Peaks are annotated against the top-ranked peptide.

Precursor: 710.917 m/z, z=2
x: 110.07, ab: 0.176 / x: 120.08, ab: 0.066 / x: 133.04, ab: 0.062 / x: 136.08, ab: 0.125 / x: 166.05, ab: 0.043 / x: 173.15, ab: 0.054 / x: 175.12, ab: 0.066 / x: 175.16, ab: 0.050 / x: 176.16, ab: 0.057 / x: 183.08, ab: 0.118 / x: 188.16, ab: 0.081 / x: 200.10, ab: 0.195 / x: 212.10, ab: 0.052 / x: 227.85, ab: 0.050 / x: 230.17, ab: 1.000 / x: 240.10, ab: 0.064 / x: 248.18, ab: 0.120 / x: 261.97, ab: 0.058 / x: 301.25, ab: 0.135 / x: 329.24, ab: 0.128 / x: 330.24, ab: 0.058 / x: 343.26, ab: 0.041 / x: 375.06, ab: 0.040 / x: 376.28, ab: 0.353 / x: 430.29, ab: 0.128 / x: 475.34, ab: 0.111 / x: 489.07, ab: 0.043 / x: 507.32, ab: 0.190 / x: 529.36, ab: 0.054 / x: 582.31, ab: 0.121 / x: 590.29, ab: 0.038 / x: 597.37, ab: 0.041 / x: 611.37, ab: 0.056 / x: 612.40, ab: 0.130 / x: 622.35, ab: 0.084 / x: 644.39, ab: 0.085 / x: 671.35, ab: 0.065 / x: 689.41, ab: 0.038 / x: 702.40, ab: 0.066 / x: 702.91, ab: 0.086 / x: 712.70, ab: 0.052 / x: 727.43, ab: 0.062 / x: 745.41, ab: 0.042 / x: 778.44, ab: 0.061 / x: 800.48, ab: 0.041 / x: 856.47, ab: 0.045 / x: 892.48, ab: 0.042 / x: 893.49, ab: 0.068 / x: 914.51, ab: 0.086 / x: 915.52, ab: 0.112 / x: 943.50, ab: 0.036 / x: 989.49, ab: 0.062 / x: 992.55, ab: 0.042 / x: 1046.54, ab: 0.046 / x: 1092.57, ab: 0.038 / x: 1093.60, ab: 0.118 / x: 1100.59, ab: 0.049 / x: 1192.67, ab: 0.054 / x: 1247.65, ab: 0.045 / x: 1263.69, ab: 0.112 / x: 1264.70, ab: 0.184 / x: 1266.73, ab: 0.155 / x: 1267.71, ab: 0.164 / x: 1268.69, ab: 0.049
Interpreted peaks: 376.28: y1; 507.32: y2; 622.35: y3; 778.44: y5; 892.48: y6; 1092.57: y8; 329.24: b1; 430.29: b2; 529.36: b3; 914.51: b7; 301.25: a1; 702.40: parent-NH3 2+; 230.17: intact tag; 702.91: parent-NH3 2+ isotope
Best match: (tmt)-VTVNGVDMK(tmt)
Confidence: firm
Modified residues: a TMT 6/10/11-plex tag on the N-terminus and a TMT 6/10/11-plex tag on K9 | Theoretical neutral mass: 1419.8161 Da | Intensity explained: 39% | Protein: IgGFc-binding protein (FCGBP, Q9Y6R7) | Protein's organism: Homo sapiens | Stretches of unproven order: G5-V6

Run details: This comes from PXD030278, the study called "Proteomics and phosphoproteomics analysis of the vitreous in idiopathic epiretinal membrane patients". The biological material was derived from Homo sapiens. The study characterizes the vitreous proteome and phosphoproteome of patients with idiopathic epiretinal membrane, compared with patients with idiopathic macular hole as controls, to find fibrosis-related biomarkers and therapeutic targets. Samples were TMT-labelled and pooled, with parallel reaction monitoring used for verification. Conditions of this sample: material: vitreous humor. Protease: trypsin. Measured on Orbitrap Exploris 480 (HCD).